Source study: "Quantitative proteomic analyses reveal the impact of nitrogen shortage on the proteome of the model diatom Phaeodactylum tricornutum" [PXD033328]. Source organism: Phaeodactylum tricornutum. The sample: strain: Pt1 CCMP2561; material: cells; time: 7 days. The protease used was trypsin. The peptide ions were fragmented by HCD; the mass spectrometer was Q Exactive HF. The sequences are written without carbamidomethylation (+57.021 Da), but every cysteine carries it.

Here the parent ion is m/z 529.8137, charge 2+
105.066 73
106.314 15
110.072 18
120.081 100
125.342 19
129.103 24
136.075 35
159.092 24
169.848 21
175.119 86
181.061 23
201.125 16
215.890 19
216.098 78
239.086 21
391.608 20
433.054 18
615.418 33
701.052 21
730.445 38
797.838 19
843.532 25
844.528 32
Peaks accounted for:
175.119 → y1
216.098 → b2
615.418 → y5
730.445 → y6
843.532 → y7
Best match: SQLDLILTR (0.99)
PTMs: none
Formula: C46H83N13O15
Theoretical neutral mass: 1057.6132 Da
Mass error: -0.3 ppm
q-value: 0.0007
Protein match: Uncharacterized protein (PHATRDRAFT_46164, B7G095)
Protein positions: 171-179
Precursor neutral mass: 1057.613 Da
Stretches of unproven order: S1-Q2, L5-T8